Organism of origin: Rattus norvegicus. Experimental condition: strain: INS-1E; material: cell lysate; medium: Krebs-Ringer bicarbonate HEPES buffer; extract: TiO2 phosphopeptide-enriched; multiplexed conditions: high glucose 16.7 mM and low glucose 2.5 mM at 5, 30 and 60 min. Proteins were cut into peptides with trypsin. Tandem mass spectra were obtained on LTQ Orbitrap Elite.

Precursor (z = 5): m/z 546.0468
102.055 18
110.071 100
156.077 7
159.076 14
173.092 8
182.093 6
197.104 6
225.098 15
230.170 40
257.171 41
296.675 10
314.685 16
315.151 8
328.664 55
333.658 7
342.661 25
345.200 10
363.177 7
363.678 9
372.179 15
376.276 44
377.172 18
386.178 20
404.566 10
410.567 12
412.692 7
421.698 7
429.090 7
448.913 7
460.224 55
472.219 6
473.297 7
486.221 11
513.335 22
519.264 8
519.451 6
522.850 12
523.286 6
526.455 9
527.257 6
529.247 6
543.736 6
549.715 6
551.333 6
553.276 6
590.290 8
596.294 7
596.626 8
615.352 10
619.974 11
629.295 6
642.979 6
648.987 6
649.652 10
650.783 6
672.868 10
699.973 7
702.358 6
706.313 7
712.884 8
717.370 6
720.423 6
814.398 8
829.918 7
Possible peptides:
1) [+229.1629]-DDSHSAEDS[+79.9663]EDEK[+229.1629]DDHK[+229.1629]	weak
2) [+229.1629]-DDSHS[+79.9663]AEDSEDEK[+229.1629]DDHK[+229.1629]	very weak
3) [+229.1629]-DDS[+79.9663]HSAEDSEDEK[+229.1629]DDHK[+229.1629]	very weak
Peaks accounted for for the leading candidate:
imm. E 102.055
imm. H 110.071
internal-SA 159.076
internal-SH-CO 197.104
internal-SH 225.098
cleaved tag 230.170
y2 2+ 257.171
y3 2+ 314.685
b4-H2O 2+ 333.658
b4 2+ 342.661
b1 345.200
y4-NH3 2+ 363.678
y1 376.276
b5-H2O 2+ 377.172
b5 2+ 386.178
y6 3+ 410.567
b6-H2O 2+ 412.692
b6 2+ 421.698
y7 3+ 448.913
b2 460.224
internal-K[+229.1629]D 473.297
b7 2+ 486.221
y2 513.335
a3 519.264
p-H3PO4 5+ 526.455
b3-H2O 529.247
b8 2+ 543.736
y6 2+ 615.352
y7 2+ 672.868